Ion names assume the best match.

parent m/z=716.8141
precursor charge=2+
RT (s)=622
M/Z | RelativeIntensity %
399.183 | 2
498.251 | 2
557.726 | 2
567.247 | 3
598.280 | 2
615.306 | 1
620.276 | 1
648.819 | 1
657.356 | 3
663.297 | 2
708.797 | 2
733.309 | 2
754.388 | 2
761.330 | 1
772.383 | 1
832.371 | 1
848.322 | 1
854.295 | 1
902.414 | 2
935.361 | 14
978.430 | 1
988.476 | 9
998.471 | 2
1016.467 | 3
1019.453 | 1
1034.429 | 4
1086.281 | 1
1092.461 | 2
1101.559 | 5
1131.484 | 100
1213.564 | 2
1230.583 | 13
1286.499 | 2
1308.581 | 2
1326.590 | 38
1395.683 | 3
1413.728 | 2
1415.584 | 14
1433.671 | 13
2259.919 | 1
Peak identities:
- y6, 733.309
- y7, 848.322
- y8, 935.361
- y9, 1034.429
- y10, 1131.484
- b4, 399.183
- b5, 498.251
- b12, 1286.499
- y10-NH3++, 557.726
Hits:
1. SDVPVSDNEDNNK	0.99
Molecular formula: C56H89N17O27 | Monoisotopic mass: 1431.6114 Da | Precursor mass error: +1.6 ppm | Explained intensity: 48% | Cleavages seen: 6 of 12 | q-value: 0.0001 | Protein's organism: Periconia digitata | Neutral mass: 1431.614 Da | Stretches of unproven order: S1-V3, N8-N12

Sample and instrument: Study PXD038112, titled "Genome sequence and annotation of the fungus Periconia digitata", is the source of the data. The analysed material came from Periconia digitata. Conditions of this sample: strain: Y3 (CNCM I-4278); material: mycelium. Proteolytic enzyme: trypsin. Run on timsTOF Pro.